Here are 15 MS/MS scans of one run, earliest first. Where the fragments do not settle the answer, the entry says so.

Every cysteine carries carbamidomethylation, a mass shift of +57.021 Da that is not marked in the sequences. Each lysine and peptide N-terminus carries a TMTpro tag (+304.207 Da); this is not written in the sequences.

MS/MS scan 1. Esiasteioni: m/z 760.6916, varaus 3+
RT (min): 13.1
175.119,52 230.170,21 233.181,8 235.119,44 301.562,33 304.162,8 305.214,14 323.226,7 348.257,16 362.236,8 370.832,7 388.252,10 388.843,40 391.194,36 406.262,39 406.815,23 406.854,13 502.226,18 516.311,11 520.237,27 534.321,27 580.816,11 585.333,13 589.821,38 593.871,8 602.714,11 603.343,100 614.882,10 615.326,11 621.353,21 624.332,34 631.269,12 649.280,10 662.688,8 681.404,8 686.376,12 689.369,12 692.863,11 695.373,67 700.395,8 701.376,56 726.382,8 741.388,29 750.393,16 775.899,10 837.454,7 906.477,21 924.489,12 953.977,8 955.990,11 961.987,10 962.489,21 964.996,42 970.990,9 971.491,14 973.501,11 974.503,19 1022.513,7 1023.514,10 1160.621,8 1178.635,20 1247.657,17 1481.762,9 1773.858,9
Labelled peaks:
- y1, 175.119
- y2, 304.162
- y3, 391.194
- y4, 520.237
- y5, 649.280
- y7, 1178.635
- y7 2+, 589.821
- b1, 406.262
- b2, 534.321
- y4-H2O, 502.226
- y5-H2O, 631.269
- y7-H2O, 1160.621
- y7-H2O 2+, 580.816
- y8-H3PO4, 1247.657
- y8-H3PO4 2+, 624.332
- y9-H3PO4 2+, 692.863
- y10-H3PO4, 1481.762
- y10-H3PO4 2+, 741.388
- b2-H2O, 516.311
- b3-H3PO4, 603.343
- b4-H3PO4, 700.395
- b5-H3PO4, 837.454
- internal PH, 235.119
- whole tag, 305.214
Possible peptides:
- TQS[Phospho]PHS[Phospho]PKEESER: 99%
Matched intensity: 47%
Bonds covered: 8 of 12
Organism: Mus musculus

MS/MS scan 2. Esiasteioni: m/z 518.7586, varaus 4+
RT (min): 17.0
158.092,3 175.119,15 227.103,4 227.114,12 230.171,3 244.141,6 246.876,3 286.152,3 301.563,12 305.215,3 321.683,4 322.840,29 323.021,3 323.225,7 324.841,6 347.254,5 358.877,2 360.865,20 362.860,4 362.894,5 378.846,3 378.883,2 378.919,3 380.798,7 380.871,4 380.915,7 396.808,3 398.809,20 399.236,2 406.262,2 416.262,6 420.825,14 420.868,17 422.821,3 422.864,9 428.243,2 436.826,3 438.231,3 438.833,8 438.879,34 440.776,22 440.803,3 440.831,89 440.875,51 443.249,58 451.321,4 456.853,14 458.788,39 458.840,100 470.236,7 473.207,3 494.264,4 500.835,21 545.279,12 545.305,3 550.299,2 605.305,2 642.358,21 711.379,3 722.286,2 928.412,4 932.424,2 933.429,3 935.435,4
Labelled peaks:
- y1, 175.119
- y3, 416.262
- y4, 545.305
- y5, 642.358
- y5 2+, 321.683
- y7 2+, 443.249
- y9 2+, 550.299
- b1, 406.262
- y1-NH3, 158.092
- y2-NH3, 286.152
- y3-NH3, 399.236
- b5-H3PO4 2+, 438.231
- b7-H3PO4 2+, 545.279
- precursor-H3PO4 4+, 494.264
- whole tag, 305.215
Possible peptides:
- TES[Phospho]RDVDSRPEIQR: 90%
- T[Phospho]ESRDVDSRPEIQR: 5%
The site of the modification is ambiguous.
Matched intensity: 18%
Bonds covered: 7 of 13
Organism: Mus musculus

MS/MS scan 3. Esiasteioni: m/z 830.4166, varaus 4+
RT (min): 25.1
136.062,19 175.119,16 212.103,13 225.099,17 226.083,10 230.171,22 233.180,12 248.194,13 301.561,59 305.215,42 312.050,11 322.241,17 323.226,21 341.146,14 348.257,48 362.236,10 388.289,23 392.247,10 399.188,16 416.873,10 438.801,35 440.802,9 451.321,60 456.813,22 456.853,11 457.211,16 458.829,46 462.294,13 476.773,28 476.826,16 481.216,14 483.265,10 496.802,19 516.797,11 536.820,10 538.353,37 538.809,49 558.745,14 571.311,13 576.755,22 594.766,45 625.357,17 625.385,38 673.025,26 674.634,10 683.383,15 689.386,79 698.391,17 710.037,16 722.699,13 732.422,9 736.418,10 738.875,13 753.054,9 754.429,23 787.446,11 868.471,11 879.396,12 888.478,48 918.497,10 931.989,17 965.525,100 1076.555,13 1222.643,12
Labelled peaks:
- y1, 451.321
- y2, 538.353
- y3, 625.385
- y4, 754.429
- y5, 868.471
- y6, 965.525
- y6 2+, 483.265
- b1, 362.236
- b3 2+, 462.294
- y4-H2O, 736.418
- y7-NH3, 1076.555
- b4-H3PO4 2+, 496.802
- b6-H3PO4 2+, 625.357
- b7-H3PO4 2+, 689.386
- b9-H3PO4 2+, 787.446
- b11-H3PO4 2+, 888.478
- b12-H3PO4 2+, 931.989
- internal PNE, 341.146
- internal PVSD, 399.188
- internal SHQQ, 481.216
- whole tag, 305.215
Possible peptides:
- GKES[Phospho]QEQPVSDSHQQPNESSK: 99%
Matched intensity: 42%
Bonds covered: 8 of 20
Organism: Mus musculus

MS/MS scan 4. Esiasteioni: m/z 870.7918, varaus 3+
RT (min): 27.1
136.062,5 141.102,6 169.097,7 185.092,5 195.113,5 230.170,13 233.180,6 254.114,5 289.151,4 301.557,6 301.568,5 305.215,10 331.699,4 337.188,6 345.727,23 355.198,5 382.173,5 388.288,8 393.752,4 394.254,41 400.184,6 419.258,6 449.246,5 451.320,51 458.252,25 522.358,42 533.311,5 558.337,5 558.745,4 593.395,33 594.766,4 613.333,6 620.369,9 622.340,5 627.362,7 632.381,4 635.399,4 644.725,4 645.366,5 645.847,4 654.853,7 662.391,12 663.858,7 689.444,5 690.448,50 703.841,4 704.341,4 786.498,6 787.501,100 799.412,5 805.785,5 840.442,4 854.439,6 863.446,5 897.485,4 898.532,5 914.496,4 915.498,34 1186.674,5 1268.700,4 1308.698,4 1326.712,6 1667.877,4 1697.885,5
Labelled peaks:
- y1, 451.320
- y2, 522.358
- y3, 593.395
- y4, 690.448
- y4 2+, 345.727
- y5, 787.501
- y5 2+, 394.254
- y9, 1186.674
- b1, 419.258
- b3, 662.391
- b3 2+, 331.699
- y6-NH3, 898.532
- b3-NH3, 645.366
- b6-H3PO4, 915.498
- b6-H3PO4 2+, 458.252
- b9-H3PO4 2+, 613.333
- b10-H3PO4, 1326.712
- b10-H3PO4 2+, 663.858
- b10-H2O 2+, 703.841
- b13-H3PO4 2+, 799.412
- b14-H3PO4 2+, 863.446
- internal PA-CO, 141.102
- internal PA, 169.097
- internal PS, 185.092
- internal PP, 195.113
- internal PPAA, 337.188
- internal NTPS, 400.184
- whole tag, 305.215
- b10-H2O 2+ iso1, 704.341
Possible peptides:
- NSRPSS[Phospho]PVNTPSSQPPAAK: 85%
- NSRPS[Phospho]SPVNTPSSQPPAAK: 15%
The site of the modification is ambiguous.
Matched intensity: 74%
Bonds covered: 8 of 18
Organism: Mus musculus

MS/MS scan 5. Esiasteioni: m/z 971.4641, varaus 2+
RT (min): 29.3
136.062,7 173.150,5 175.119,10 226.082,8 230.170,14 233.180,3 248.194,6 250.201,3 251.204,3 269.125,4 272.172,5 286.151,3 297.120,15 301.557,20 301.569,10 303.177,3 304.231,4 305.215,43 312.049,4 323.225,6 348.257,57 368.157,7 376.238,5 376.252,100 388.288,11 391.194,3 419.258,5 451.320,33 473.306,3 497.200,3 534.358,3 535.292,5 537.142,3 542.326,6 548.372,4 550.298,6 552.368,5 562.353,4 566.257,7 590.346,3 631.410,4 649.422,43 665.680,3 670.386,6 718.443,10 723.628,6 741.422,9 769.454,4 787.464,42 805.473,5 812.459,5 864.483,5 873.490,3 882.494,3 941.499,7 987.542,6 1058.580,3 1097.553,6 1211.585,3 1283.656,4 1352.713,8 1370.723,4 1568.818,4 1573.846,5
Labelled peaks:
- y1, 451.320
- y2, 552.368
- y3, 649.422
- b1, 376.252
- b2, 473.306
- y2-H2O, 534.358
- y3-H2O, 631.410
- y4-H3PO4, 718.443
- y5-H3PO4, 805.473
- b3-H3PO4, 542.326
- b4-H3PO4, 670.386
- b5-H3PO4, 741.422
- b6-H3PO4, 812.459
- b7-H3PO4, 941.499
- a1, 348.257
- whole tag, 305.215
Possible peptides:
- APS[Phospho]QAAESS[Phospho]PTK: 95%
Matched intensity: 53%
Bonds covered: 5 of 11
Organism: Mus musculus

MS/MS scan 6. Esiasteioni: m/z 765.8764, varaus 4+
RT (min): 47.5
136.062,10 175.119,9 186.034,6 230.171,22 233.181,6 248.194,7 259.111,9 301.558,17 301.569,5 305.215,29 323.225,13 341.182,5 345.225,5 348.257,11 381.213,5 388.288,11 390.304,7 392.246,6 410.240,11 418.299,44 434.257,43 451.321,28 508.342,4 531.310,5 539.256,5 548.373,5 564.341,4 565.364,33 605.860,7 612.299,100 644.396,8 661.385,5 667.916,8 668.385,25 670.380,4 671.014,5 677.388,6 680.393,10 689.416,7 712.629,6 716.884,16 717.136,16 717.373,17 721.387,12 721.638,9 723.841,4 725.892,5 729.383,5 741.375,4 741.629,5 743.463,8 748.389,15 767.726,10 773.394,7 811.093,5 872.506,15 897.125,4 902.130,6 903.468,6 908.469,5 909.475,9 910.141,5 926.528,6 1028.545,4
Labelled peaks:
- y1, 451.321
- y2, 508.342
- y3, 565.364
- y4, 680.393
- y7, 1028.545
- b1, 434.257
- b2, 531.310
- b3, 644.396
- b4, 743.463
- b5, 872.506
- b7 2+, 564.341
- b8-H3PO4 2+, 605.860
- b9-H3PO4 2+, 670.380
- precursor-H3PO4 4+, 741.375
- whole tag, 305.215
- precursor-H3PO4 4+ iso1, 741.629
Possible peptides:
- EPIVEVRT[Phospho]EEERT[Phospho]PNHDGGK: 99%
Matched intensity: 28%
Bonds covered: 11 of 19
Organism: Mus musculus

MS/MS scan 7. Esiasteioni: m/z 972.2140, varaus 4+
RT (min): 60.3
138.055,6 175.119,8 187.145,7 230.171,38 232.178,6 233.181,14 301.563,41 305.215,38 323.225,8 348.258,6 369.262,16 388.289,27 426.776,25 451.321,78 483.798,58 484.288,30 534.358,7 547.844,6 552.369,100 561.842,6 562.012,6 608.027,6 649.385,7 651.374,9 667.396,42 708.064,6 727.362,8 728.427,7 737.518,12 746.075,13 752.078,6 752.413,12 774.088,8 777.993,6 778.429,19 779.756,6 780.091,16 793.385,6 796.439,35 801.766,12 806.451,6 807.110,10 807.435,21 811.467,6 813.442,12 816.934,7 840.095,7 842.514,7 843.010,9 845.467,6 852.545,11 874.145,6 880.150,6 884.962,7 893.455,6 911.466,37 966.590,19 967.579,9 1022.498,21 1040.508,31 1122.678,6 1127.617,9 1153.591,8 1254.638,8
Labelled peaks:
- y1, 451.321
- b1, 737.518
- b1 2+, 369.262
- b3, 966.590
- b3 2+, 483.798
- b9 2+, 816.934
- whole tag, 305.215
Possible peptides:
- KNDMDEPPPLDY[Phospho]GS[Phospho]GEDDGKSDK: 35%
- KNDMDEPPPLDYGS[Phospho]GEDDGKS[Phospho]DK: 15%
- KNDMDEPPPLDY[Phospho]GSGEDDGKS[Phospho]DK: 5%
The site of the modification is ambiguous.

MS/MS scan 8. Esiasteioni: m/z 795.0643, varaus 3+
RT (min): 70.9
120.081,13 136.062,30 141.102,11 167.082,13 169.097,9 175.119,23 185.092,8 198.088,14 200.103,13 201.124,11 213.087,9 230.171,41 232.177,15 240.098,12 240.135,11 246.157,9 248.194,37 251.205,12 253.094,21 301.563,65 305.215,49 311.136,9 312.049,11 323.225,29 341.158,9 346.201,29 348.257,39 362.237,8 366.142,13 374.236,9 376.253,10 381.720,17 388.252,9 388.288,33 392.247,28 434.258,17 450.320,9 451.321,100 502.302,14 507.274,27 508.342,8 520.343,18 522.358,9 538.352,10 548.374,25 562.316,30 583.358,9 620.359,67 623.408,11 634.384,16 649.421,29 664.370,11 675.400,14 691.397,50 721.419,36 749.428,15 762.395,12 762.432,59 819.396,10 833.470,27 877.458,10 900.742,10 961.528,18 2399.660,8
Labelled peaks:
- y1, 451.321
- y4, 819.396
- b1, 392.247
- b2, 507.274
- b3, 620.359
- b4, 691.397
- b5, 762.432
- b6, 833.470
- b7, 961.528
- y2-H3PO4, 520.343
- y3-H3PO4, 634.384
- y4-H3PO4, 721.419
- whole tag, 305.215
Possible peptides:
- SDIAAAQQSGMSLSNS[Phospho]K: 85%
- SDIAAAQQSGMSLS[Phospho]NSK: 10%
The site of the modification is ambiguous.
Matched intensity: 37%
Bonds covered: 9 of 16
Organism: Mus musculus

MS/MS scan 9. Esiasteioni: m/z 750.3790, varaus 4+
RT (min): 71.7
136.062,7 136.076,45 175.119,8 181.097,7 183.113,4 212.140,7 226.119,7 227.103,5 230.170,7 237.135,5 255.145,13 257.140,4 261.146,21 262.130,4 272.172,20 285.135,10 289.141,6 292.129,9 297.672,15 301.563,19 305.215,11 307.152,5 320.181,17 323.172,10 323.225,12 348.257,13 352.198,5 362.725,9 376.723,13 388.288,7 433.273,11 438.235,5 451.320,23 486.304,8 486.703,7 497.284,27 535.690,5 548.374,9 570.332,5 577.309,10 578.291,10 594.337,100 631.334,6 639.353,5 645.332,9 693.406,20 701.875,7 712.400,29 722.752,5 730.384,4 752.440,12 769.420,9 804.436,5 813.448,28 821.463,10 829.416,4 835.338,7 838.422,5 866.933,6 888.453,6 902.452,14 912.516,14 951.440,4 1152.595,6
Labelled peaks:
- y1, 175.119
- y2, 272.172
- y4, 497.284
- y5, 594.337
- y5 2+, 297.672
- y6, 693.406
- y7, 821.463
- b1, 433.273
- b2, 570.332
- b15 2+, 951.440
- y2-NH3, 255.145
- y5-NH3, 577.309
- y7-NH3, 804.436
- b3-H3PO4, 639.353
- b3-H3PO4 2+, 320.181
- b4-H3PO4, 752.440
- b4-H3PO4 2+, 376.723
- b8-H3PO4, 1152.595
- b9-H3PO4 2+, 645.332
- b10-H3PO4 2+, 701.875
- b11-H3PO4 2+, 730.384
- b13-H3PO4 2+, 838.422
- b14-H3PO4 2+, 866.933
- b15-H3PO4 2+, 902.452
- internal PQ, 226.119
- internal YQ, 292.129
- internal PPQ, 323.172
- immonium Y, 136.076
- whole tag, 305.215
Possible peptides:
- QHS[Phospho]LPSSEHLGTDGALYQVPPQPR: 99%
Matched intensity: 56%
Bonds covered: 9 of 23
Organism: Mus musculus

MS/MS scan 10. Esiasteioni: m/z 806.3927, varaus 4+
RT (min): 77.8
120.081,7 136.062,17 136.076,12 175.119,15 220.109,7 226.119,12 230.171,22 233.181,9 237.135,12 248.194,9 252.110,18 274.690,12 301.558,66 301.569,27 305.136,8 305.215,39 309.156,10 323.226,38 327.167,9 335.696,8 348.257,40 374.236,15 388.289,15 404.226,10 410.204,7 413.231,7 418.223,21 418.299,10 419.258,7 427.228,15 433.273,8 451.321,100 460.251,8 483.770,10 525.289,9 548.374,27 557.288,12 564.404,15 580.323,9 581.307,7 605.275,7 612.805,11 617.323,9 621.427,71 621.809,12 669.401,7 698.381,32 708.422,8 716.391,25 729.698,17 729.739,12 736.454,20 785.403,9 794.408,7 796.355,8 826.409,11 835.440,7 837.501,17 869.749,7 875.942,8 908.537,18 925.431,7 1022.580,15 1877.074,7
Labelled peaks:
- y1, 451.321
- y2, 564.404
- y3, 621.427
- y4, 736.454
- y5, 837.501
- y5 2+, 419.258
- y6, 908.537
- y7, 1022.580
- y8 2+, 580.323
- internal PQT-H2O, 309.156
- internal PQT, 327.167
- whole tag, 305.215
Possible peptides:
- S[Phospho]SSS[Phospho]VHLM[Oxidation]EPQTTVVHNATDGIK: 25%
- S[Phospho]SS[Phospho]SVHLM[Oxidation]EPQTTVVHNATDGIK: 20%
- S[Phospho]S[Phospho]SSVHLM[Oxidation]EPQTTVVHNATDGIK: 20%
- SSS[Phospho]S[Phospho]VHLM[Oxidation]EPQTTVVHNATDGIK: 10%
The site of the modification is ambiguous.

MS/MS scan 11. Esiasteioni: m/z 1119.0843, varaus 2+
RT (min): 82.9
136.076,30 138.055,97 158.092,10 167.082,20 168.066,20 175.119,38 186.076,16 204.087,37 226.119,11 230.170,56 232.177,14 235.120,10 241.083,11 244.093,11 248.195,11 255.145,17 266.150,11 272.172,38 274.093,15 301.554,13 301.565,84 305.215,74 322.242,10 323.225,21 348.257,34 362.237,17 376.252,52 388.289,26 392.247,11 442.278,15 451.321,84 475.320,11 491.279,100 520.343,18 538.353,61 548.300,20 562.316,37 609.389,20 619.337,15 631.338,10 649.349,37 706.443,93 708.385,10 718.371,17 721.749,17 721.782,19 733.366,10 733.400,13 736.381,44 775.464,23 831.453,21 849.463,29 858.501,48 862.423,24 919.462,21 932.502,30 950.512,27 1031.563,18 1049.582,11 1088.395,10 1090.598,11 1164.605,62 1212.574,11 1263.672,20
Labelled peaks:
- y1, 451.321
- y2, 538.353
- y3, 609.389
- y4, 706.443
- b1, 376.252
- b2, 491.279
- b3, 562.316
- b4, 649.349
- b5, 736.381
- b6, 849.463
- b7, 950.512
- b8, 1049.582
- b9, 1164.605
- b10, 1263.672
- y2-H2O, 520.343
- y5-H3PO4, 775.464
- y8-H3PO4, 1090.598
- b4-H2O, 631.338
- b5-H2O, 718.371
- b6-H2O, 831.453
- b7-H2O, 932.502
- b8-H2O, 1031.563
- a1, 348.257
- a5, 708.385
- whole tag, 305.215
Possible peptides:
- ADASSLTVDVTS[Phospho]PASK: 98%
Matched intensity: 52%
Bonds covered: 14 of 15
Organism: Mus musculus

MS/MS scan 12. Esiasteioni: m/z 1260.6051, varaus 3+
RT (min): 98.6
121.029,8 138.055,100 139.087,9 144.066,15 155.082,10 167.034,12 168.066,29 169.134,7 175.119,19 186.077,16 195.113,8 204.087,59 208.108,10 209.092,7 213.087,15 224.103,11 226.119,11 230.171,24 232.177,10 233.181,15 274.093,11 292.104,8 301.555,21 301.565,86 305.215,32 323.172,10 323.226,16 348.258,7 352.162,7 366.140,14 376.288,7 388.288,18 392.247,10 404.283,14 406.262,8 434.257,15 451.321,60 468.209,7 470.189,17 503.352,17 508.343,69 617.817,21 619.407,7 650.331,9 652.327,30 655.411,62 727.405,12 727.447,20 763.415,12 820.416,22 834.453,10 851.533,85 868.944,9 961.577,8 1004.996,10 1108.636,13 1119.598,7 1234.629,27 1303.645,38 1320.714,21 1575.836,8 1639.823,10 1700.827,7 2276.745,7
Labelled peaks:
- y1, 451.321
- y2, 508.343
- y3, 655.411
- y5, 851.533
- y7, 1108.636
- y9, 1320.714
- y12, 1575.836
- b1, 434.257
- b3, 650.331
- b4, 763.415
- b5, 834.453
- b7, 1119.598
- b8, 1234.629
- b8 2+, 617.817
- b9-H3PO4, 1303.645
- b9-H3PO4 2+, 652.327
- a1, 406.262
- internal PGTPD, 468.209
- internal PDEQ, 470.189
- whole tag, 305.215
Possible peptides:
- EESLAREDS[Phospho]PLGS[Phospho]PGSQPGTPDEQPVFGK: 75%
- EESLAREDS[Phospho]PLGSPGS[Phospho]QPGTPDEQPVFGK: 15%
The site of the modification is ambiguous.
Organism: Mus musculus

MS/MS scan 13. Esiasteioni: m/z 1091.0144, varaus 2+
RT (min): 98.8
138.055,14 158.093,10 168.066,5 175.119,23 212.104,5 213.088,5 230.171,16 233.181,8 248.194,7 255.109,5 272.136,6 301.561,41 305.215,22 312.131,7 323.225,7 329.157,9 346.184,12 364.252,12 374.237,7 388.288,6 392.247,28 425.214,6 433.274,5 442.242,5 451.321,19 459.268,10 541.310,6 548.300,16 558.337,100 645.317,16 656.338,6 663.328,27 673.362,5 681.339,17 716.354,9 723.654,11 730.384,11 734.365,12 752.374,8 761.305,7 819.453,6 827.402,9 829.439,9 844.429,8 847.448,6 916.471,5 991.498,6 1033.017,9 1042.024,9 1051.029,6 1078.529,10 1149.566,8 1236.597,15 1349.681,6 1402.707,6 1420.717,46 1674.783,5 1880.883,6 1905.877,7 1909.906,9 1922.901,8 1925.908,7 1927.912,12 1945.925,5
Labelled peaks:
- y1, 175.119
- y3, 346.184
- y4, 459.268
- y5, 558.337
- y6, 673.362
- y7, 730.384
- y8, 844.429
- y9, 991.498
- y10, 1078.529
- y11, 1149.566
- y12, 1236.597
- y13, 1349.681
- y14, 1420.717
- b1, 392.247
- b4, 761.305
- y1-NH3, 158.093
- y2-NH3, 272.136
- y3-NH3, 329.157
- y4-NH3, 442.242
- y5-NH3, 541.310
- y6-NH3, 656.338
- y8-NH3, 827.402
- y14-H2O, 1402.707
- b3-H3PO4, 548.300
- b4-H3PO4, 663.328
- b5-H3PO4, 734.365
- b6-H3PO4, 847.448
- a1, 364.252
- precursor-H3PO4 2+, 1042.024
- whole tag, 305.215
Possible peptides:
- SS[Phospho]SDALSASFNGDVLGNR: 50%
- SSS[Phospho]DALSASFNGDVLGNR: 45%
The site of the modification is ambiguous.
Organism: Mus musculus

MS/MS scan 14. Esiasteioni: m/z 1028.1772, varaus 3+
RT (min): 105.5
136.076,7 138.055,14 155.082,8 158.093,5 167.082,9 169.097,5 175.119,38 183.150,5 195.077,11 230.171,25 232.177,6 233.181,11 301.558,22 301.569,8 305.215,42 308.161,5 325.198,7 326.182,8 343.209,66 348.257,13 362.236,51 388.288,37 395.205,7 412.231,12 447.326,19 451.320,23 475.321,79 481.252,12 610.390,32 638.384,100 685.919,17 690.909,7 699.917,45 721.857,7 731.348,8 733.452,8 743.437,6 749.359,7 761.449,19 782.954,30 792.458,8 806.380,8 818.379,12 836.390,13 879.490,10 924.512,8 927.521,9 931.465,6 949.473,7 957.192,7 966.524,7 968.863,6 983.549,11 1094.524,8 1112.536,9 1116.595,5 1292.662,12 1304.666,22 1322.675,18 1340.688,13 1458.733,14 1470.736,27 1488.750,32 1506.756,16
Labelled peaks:
- y1, 175.119
- y3, 343.209
- b1, 362.236
- b2, 475.321
- b3, 638.384
- b5, 792.458
- b6, 879.490
- b7, 966.524
- b8 2+, 699.917
- y1-NH3, 158.093
- y3-H2O, 325.198
- y3-NH3, 326.182
- y4-H3PO4, 412.231
- y7-H3PO4, 749.359
- y8-H3PO4, 836.390
- y9-H3PO4, 949.473
- y10-H3PO4, 1112.536
- y12-H3PO4, 1322.675
- b8-H2O 2+, 690.909
- b10-H3PO4 2+, 782.954
- a2, 447.326
- a3, 610.390
- internal PG, 155.082
- internal PA, 169.097
- internal PGSSK, 761.449
- immonium Y, 136.076
- whole tag, 305.215
Possible peptides:
- GLYPGSSKPS[Phospho]PIYISSYSS[Phospho]PAR: 85%
- GLYPGSS[Phospho]KPSPIYISSYSS[Phospho]PAR: 5%
The site of the modification is ambiguous.
Matched intensity: 58%
Bonds covered: 9 of 21
Organism: Mus musculus

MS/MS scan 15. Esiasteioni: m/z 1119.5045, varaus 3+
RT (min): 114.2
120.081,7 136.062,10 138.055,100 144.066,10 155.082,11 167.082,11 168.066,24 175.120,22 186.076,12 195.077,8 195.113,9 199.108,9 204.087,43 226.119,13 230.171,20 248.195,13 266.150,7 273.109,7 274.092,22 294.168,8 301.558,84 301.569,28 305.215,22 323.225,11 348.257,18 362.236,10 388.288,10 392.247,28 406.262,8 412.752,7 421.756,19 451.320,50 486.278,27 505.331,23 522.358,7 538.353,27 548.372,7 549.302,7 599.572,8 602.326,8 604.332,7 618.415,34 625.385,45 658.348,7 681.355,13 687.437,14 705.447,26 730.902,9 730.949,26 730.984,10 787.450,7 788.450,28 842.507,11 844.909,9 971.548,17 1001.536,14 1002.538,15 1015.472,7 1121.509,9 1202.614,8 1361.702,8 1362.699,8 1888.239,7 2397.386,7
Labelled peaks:
- y1, 451.320
- y2, 538.353
- y3, 625.385
- y4, 788.450
- b1, 392.247
- b2, 505.331
- b3, 618.415
- b4, 705.447
- b5, 842.507
- b5 2+, 421.756
- b6, 971.548
- b6 2+, 486.278
- b9, 1361.702
- b9 2+, 681.355
- b4-H2O, 687.437
- b5-H2O 2+, 412.752
- b12-H3PO4 2+, 844.909
- immonium F, 120.081
- whole tag, 305.215
- b9 iso1, 1362.699
Possible peptides:
- SLLSHEFQDET[Phospho]DTEEET[Phospho]LYSSK: 60%
- SLLSHEFQDET[Phospho]DT[Phospho]EEETLYSSK: 30%
The site of the modification is ambiguous.
Organism: Mus musculus

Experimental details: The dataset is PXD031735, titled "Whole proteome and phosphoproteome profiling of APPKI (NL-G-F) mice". Species: Mus musculus. Brains lysed, digested, labeled with 16 TMT tags and pooled; basic pH RP fractionation, 95% phosphopeptide enrichment and 5% whole proteome; nano-LC 2.5 h (proteome) or 4 h (phospho) gradient on Q Exactive HF. Sample details: material: brain. The proteins underwent trypsin digestion. Peptides were fragmented with HCD and the spectra were recorded on Q Exactive HF.